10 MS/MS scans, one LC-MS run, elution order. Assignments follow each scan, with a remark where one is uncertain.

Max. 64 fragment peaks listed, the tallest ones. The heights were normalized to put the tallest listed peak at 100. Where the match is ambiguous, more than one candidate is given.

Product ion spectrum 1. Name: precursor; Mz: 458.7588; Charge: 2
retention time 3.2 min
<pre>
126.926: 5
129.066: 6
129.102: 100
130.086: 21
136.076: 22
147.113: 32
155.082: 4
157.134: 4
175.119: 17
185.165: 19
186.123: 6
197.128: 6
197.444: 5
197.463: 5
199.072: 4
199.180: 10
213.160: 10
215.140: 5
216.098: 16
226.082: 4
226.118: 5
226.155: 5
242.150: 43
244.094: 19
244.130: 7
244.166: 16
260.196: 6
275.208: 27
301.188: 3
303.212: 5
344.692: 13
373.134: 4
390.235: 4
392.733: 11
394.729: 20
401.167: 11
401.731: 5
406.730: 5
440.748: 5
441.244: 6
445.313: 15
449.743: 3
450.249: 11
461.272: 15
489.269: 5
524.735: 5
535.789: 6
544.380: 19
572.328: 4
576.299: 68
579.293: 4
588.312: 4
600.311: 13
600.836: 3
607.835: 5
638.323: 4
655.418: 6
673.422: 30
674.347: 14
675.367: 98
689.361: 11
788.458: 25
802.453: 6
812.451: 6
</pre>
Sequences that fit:
  GAIVDADKK (0.99)
Intensity explained: 57%; Residues the ladder does not order: G1-A2
Annotation: [(129.066, "b_2"), (129.102, "y_1-H2O"), (130.086, "y_1-NH3"), (147.113, "y_1"), (185.165, "IV-CO internal"), (213.160, "IV internal"), (242.150, "b_3"), (244.130, "DK internal"), (275.208, "y_2"), (390.235, "y_3"), (394.729, "y_7²⁺"), (401.167, "VDAD internal"), (450.249, "p-NH3²⁺"), (461.272, "y_4"), (576.299, "y_5"), (675.367, "y_6"), (788.458, "y_7")]

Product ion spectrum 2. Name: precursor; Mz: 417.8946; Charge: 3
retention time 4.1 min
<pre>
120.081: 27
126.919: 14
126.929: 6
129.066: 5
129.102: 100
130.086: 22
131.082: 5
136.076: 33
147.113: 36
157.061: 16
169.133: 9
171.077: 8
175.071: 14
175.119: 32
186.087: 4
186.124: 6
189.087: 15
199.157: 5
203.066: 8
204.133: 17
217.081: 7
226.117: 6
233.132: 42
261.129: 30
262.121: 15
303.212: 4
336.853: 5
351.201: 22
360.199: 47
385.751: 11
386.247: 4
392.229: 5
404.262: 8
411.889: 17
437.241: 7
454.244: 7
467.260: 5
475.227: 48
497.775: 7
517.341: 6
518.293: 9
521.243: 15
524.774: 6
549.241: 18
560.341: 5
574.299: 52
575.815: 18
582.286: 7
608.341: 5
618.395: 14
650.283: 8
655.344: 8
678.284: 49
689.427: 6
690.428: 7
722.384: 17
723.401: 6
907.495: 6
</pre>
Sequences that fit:
  TDKGKGGSGIFGK (0.99)
Intensity explained: 35%; Residues the ladder does not order: G4-K5, S8-I10
Annotation: [(120.081, "imm F"), (129.102, "y_1-H2O"), (130.086, "y_1-NH3"), (147.113, "y_1"), (186.124, "y_2-H2O"), (189.087, "a_2"), (204.133, "y_2"), (217.081, "b_2"), (351.201, "y_3"), (411.889, "p-H2O³⁺"), (518.293, "y_11²⁺"), (524.774, "b_11²⁺"), (575.815, "y_12²⁺"), (608.341, "y_6"), (722.384, "y_8"), (907.495, "y_10")]

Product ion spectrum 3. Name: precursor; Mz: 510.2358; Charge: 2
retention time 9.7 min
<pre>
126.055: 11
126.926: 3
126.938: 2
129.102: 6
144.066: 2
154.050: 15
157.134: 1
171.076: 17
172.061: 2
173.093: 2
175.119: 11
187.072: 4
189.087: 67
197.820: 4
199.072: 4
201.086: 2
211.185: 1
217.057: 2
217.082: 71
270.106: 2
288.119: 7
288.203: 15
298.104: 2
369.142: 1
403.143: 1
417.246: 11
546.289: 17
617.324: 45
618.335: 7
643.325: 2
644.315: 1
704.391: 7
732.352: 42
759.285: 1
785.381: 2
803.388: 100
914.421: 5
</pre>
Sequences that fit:
  SEADAEELR (0.99)
Intensity explained: 82%; Residues the ladder does not order: S1-E2
Annotation: [(173.093, "EA-CO internal"), (175.119, "y_1"), (187.072, "AD internal"), (189.087, "a_2"), (199.072, "b_2-H2O"), (201.086, "EA internal"), (217.082, "b_2"), (270.106, "b_3-H2O"), (288.119, "b_3"), (288.203, "y_2"), (403.143, "b_4"), (417.246, "y_3"), (546.289, "y_4"), (617.324, "y_5"), (732.352, "y_6"), (785.381, "y_7-H2O"), (803.388, "y_7"), (914.421, "y_8-H2O")]

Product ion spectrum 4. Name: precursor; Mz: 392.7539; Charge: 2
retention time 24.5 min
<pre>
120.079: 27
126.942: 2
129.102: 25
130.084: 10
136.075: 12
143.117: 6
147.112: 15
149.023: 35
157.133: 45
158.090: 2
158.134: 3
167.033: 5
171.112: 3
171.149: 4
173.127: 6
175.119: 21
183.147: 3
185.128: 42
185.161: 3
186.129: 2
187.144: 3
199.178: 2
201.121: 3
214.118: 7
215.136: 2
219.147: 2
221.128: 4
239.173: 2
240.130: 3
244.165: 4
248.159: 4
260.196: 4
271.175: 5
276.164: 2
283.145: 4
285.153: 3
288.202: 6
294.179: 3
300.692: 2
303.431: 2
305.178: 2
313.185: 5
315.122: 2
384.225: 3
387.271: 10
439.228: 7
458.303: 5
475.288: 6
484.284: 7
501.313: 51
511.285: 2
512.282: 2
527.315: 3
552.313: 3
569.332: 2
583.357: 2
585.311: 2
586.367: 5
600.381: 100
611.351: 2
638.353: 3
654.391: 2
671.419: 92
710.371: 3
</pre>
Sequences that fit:
  IAVNVIR (0.95)
Intensity explained: 64%; Residues the ladder does not order: none
Annotation: [(143.117, "AV-CO internal"), (157.133, "a_2"), (158.090, "y_1-NH3"), (158.134, "a_2 13C"), (171.112, "AV internal"), (175.119, "y_1"), (185.128, "b_2"), (186.129, "b_2 13C"), (214.118, "VN internal"), (271.175, "y_2-NH3"), (285.153, "AVN internal"), (288.202, "y_2"), (300.692, "y_5²⁺"), (313.185, "VNV internal"), (384.225, "AVNV internal"), (387.271, "y_3"), (484.284, "y_4-NH3"), (501.313, "y_4"), (583.357, "y_5-NH3"), (600.381, "y_5"), (654.391, "y_6-NH3"), (671.419, "y_6")]

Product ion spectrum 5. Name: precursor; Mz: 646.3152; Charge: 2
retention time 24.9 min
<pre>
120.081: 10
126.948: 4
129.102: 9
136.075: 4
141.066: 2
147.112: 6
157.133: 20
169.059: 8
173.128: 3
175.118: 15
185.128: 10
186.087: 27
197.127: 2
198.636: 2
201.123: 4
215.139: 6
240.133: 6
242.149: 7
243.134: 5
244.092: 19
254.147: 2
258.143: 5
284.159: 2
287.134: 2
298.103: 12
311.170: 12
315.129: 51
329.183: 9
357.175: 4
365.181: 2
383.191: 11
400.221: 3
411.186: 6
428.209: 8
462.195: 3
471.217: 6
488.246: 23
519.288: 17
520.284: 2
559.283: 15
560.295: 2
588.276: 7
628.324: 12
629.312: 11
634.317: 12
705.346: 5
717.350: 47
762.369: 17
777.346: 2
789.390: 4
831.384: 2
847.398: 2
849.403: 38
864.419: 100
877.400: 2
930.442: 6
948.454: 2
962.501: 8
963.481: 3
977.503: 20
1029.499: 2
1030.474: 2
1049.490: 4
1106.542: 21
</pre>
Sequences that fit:
  ANEIFASAPSER (0.95)
Intensity explained: 59%; Residues the ladder does not order: A1-N2, A6-S7, P9-E11
Annotation: [(120.081, "imm F"), (169.059, "b_2-NH3"), (175.118, "y_1"), (186.087, "b_2"), (215.139, "EI-CO internal"), (243.134, "EI internal"), (244.092, "NE internal"), (287.134, "a_3"), (298.103, "b_3-NH3"), (315.129, "b_3"), (357.175, "NEI internal"), (400.221, "a_4"), (411.186, "b_4-NH3"), (428.209, "b_4"), (471.217, "y_4-NH3"), (488.246, "y_4"), (559.283, "y_5"), (717.350, "y_7"), (847.398, "y_8-NH3"), (864.419, "y_8"), (977.503, "y_9"), (1106.542, "y_10")]

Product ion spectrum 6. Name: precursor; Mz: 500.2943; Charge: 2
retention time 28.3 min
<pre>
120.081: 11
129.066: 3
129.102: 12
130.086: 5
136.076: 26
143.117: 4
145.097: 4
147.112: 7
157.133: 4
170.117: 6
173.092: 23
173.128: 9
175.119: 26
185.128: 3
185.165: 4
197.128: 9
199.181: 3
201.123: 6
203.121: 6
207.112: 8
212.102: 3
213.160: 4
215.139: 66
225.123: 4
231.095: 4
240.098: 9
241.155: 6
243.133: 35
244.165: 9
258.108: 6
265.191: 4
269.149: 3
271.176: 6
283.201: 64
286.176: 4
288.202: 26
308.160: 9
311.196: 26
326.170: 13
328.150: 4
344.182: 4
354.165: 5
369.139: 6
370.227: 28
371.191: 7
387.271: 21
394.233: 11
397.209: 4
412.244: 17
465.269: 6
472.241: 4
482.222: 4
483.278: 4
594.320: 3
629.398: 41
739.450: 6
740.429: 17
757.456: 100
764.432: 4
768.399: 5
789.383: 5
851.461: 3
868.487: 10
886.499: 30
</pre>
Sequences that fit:
  LEQELVIR (0.95)
Intensity explained: 55%; Residues the ladder does not order: E4-L5
Annotation: [(175.119, "y_1"), (185.165, "LV-CO internal"), (213.160, "LV internal"), (215.139, "a_2"), (225.123, "b_2-H2O"), (240.098, "EQ-H2O internal"), (243.133, "b_2"), (258.108, "EQ internal"), (271.176, "y_2-NH3"), (288.202, "y_2"), (354.165, "b_3-NH3"), (370.227, "y_6-H2O²⁺"), (371.191, "b_3"), (387.271, "y_3"), (482.222, "b_4-H2O"), (629.398, "y_5"), (739.450, "y_6-H2O"), (740.429, "y_6-NH3"), (757.456, "y_6"), (868.487, "y_7-H2O"), (886.499, "y_7")]

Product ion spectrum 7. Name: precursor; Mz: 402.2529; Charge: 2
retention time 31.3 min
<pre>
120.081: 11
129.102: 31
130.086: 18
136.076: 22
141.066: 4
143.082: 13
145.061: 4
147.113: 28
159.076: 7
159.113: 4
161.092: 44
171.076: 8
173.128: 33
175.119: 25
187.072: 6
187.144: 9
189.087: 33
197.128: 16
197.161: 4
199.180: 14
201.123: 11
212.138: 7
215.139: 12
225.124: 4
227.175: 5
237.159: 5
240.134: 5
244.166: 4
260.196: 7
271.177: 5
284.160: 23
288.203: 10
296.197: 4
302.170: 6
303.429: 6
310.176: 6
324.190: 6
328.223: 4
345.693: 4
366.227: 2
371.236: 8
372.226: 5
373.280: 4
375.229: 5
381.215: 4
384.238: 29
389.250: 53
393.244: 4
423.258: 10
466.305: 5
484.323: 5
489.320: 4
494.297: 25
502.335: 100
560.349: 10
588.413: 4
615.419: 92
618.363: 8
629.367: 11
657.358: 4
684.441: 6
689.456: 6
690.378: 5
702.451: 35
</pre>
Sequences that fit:
  TSLLTLR (0.95)
Intensity explained: 62%; Residues the ladder does not order: none
Annotation: [(161.092, "a_2"), (171.076, "b_2-H2O"), (173.128, "SL-CO internal"), (175.119, "y_1"), (187.144, "LT-CO internal"), (189.087, "b_2"), (197.128, "LT-H2O internal"), (199.180, "LL-CO internal"), (201.123, "SL internal"), (215.139, "LT internal"), (227.175, "LL internal"), (271.177, "y_2-NH3"), (284.160, "b_3-H2O"), (288.203, "y_2"), (302.170, "b_3"), (328.223, "LLT internal"), (371.236, "y_3-H2O"), (372.226, "y_3-NH3"), (389.250, "y_3"), (393.244, "p-H2O²⁺"), (484.323, "y_4-H2O"), (502.335, "y_4"), (615.419, "y_5"), (684.441, "y_6-H2O"), (702.451, "y_6")]

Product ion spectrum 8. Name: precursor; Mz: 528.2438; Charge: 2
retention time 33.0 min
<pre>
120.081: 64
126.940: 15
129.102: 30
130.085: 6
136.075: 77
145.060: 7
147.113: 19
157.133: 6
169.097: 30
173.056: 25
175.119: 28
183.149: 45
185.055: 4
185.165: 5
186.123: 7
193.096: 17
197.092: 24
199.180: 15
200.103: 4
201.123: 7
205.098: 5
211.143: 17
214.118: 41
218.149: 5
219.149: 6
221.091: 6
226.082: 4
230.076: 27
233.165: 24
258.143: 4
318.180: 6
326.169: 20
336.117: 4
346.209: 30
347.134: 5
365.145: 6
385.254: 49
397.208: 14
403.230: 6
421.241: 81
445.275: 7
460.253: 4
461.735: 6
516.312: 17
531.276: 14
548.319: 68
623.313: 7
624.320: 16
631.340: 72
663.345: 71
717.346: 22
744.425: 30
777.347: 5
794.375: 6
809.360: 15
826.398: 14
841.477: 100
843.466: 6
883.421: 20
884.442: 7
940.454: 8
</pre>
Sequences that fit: unassigned

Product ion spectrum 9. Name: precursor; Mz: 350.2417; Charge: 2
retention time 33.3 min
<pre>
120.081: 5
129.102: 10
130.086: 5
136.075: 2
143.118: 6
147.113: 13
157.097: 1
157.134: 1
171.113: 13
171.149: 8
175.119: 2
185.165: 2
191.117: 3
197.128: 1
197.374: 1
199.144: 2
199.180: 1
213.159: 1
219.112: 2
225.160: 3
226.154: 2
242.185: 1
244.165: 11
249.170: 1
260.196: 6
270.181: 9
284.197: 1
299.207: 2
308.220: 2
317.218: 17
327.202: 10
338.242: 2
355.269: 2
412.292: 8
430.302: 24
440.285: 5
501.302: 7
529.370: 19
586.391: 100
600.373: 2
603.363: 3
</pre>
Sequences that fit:
  LGVLGLK (0.90)
Intensity explained: 80%; Residues the ladder does not order: none
Annotation: [(129.102, "y_1-H2O"), (130.086, "y_1-NH3"), (143.118, "a_2"), (147.113, "y_1"), (157.097, "GV internal"), (171.113, "b_2"), (185.165, "VL-CO internal"), (213.159, "VL internal"), (242.185, "a_3"), (260.196, "y_2"), (270.181, "b_3"), (284.197, "LGL internal"), (299.207, "y_3-H2O"), (317.218, "y_3"), (327.202, "GVLG internal"), (412.292, "y_4-H2O"), (430.302, "y_4"), (440.285, "b_5"), (529.370, "y_5"), (586.391, "y_6")]

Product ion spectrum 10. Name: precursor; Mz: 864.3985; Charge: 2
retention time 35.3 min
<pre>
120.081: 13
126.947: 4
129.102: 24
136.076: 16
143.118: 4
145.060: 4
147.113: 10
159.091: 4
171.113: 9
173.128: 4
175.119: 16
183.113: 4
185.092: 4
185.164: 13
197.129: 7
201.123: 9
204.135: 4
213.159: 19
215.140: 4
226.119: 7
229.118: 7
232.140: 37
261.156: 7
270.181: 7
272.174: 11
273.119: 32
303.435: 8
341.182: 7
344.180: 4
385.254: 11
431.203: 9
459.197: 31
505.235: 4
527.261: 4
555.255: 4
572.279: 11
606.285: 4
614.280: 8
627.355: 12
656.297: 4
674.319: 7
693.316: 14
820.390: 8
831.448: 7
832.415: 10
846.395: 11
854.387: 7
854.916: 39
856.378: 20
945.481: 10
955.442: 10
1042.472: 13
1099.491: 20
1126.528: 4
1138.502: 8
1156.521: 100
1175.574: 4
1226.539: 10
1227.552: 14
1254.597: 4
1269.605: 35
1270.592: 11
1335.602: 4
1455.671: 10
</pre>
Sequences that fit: none found

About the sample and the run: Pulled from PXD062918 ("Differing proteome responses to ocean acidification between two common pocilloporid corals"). Species of origin: Stylophora pistillata. Sample conditions: material: whole body tissue; treatment: seawater pCO2 ~940 ppm; time: 62 days; medium: seawater at 28 C; method: Q Exactive HF, label-free. The peptides result from digestion with trypsin. The technique used to fragment the peptides was HCD.